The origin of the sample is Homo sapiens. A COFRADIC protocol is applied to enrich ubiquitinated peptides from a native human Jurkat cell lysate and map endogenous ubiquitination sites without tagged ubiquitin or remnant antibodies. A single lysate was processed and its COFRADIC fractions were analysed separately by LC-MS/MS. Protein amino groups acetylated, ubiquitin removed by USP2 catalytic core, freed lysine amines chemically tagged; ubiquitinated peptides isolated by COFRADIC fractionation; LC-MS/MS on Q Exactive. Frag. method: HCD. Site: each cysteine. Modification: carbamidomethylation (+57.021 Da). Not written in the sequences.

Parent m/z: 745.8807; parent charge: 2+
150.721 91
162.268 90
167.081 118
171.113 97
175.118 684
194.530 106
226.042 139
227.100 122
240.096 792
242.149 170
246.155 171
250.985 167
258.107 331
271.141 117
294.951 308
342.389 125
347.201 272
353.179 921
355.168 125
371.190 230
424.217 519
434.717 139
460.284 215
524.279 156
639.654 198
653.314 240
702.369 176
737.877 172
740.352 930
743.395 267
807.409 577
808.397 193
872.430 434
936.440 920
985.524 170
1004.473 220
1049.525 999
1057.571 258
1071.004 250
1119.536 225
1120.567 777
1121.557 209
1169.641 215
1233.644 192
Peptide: EQLALEM(ox)AELTAR
Estimated probability: 0.99
Modifications: oxidation on M7 | Calculated monoisotopic mass: 1489.7446 Da | Species: Homo sapiens | Neutral mass: 1489.747 Da | Residues whose order the peaks leave open: E1-Q2, M7-E9
Explained peaks: 175.12 (y1) | 240.10 (b2-H2O) | 242.15 (int QL) | 246.16 (y2) | 258.11 (b2) | 347.20 (y3) | 353.18 (b3-H2O) | 371.19 (b3) | 424.22 (b4-H2O) | 460.28 (y4) | 807.41 (y7) | 936.44 (y8) | 985.52 (y9-CH4SO) | 1049.53 (y9) | 1120.57 (y10) | 1169.64 (y11-CH4SO) | 1233.64 (y11)